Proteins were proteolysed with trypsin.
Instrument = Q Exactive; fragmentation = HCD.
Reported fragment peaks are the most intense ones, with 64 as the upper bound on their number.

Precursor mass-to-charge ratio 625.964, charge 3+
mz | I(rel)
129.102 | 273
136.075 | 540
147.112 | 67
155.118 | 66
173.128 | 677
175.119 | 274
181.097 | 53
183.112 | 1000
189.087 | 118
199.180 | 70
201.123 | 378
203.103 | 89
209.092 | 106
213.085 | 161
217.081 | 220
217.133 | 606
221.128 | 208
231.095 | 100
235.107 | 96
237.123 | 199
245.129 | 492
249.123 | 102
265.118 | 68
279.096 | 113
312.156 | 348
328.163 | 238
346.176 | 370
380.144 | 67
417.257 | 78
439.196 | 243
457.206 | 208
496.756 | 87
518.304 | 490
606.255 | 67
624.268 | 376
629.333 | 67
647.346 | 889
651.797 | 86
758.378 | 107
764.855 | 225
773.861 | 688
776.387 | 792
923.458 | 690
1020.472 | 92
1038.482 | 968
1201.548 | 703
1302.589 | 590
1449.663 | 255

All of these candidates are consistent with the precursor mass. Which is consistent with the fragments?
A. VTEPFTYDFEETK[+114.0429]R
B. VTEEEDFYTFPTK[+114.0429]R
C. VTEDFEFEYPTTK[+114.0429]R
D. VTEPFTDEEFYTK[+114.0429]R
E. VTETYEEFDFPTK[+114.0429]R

A - VTEPFTYDFEETK[+114.0429]R. Matched b and y ions: 13 for A, 5 for B, 5 for C, 9 for D and 5 for E.

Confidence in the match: high, 99%
Fragment matches:
| m/z | ion |
|---|---|
| 183.11 | b2-H2O |
| 1038.48 | y7 |
| 647.35 | y4 |
| 776.39 | y5 |
| 1201.55 | y8 |
| 923.46 | y6 |
| 773.86 | y11^2 |
| 173.13 | a2 |
| 217.13 | int(PF-CO) |
| 1302.59 | y9 |
| 136.08 | imm(Y) |
| 245.13 | int(PF) |
| 518.30 | y3 |
| 201.12 | b2 |
| 624.27 | int(PFTYD) |
| 346.18 | int(PFT) |
| 312.16 | b3-H2O |
| 175.12 | y1 |
| 1449.66 | y10 |
| 328.16 | int(PFT-H2O) |
| 764.86 | y11-H2O^2 |
| 221.13 | int(FT-CO) |
| 237.12 | int(TY-CO) |
| 213.09 | int(TE-H2O) |
| 279.10 | int(YD) |
| 758.38 | y5-H2O |
| 249.12 | int(FT) |
| 231.10 | int(TE) |
| 1020.47 | y7-H2O |
| 203.10 | int(TE-CO) |
| 651.80 | y9^2 |
| 417.26 | y2 |
| 265.12 | int(TY) |
| 380.14 | int(TYD) |
| 629.33 | y4-H2O |